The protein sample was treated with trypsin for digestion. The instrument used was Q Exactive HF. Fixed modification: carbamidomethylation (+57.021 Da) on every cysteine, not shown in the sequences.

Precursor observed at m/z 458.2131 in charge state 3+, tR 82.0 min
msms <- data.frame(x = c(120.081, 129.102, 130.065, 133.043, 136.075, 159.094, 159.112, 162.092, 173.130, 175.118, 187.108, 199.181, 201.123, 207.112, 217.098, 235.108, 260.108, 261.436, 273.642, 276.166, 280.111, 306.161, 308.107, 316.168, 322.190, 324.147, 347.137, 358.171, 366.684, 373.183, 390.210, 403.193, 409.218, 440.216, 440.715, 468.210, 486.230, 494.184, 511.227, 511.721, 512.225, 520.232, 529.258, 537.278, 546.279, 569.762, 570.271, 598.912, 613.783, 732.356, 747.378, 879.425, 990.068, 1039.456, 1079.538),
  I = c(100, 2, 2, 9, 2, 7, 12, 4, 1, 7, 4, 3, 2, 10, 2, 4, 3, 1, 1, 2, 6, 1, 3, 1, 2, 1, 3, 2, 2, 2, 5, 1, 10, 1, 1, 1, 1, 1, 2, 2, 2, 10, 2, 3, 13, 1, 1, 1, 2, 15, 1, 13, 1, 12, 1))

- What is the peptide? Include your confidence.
  FSVCFWHSFR 99%

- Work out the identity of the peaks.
  * 175.118 = y1
* 322.190 = y2
* 409.218 = y3
* 546.279 = y4
* 273.642 = y4(2+)
* 732.356 = y5
* 366.684 = y5(2+)
* 879.425 = y6
* 440.216 = y6(2+)
* 1039.456 = y7
* 520.232 = y7(2+)
* 569.762 = y8(2+)
* 235.108 = b2
* 529.258 = y4-NH3
* 358.171 = y5-NH3(2+)
* 511.227 = y7-H2O(2+)
* 511.721 = y7-NH3(2+)
* 217.098 = b2-H2O
* 316.168 = b3-H2O
* 207.112 = a2
* 159.112 = int(SV-CO)
* 187.108 = int(SV)
* 260.108 = int(VC)
* 280.111 = int(CF-CO)
* 308.107 = int(CF)
* 324.147 = int(WH)
* 347.137 = int(SVC)
* 494.184 = int(CFW)
* 120.081 = Imm-F
* 133.043 = Imm-C(cam)
* 159.094 = Imm-W
* 440.715 = y6(2+) 13C
* 512.225 = y7-NH3(2+) 13C

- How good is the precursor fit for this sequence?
  Error in ppm: -0.6 (calculated m/z 458.2134).

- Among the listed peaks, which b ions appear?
  b2.

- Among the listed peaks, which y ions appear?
  y1, y2, y3, y4, y5, y6, y7 and y8.

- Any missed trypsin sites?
  Missed cleavages: none.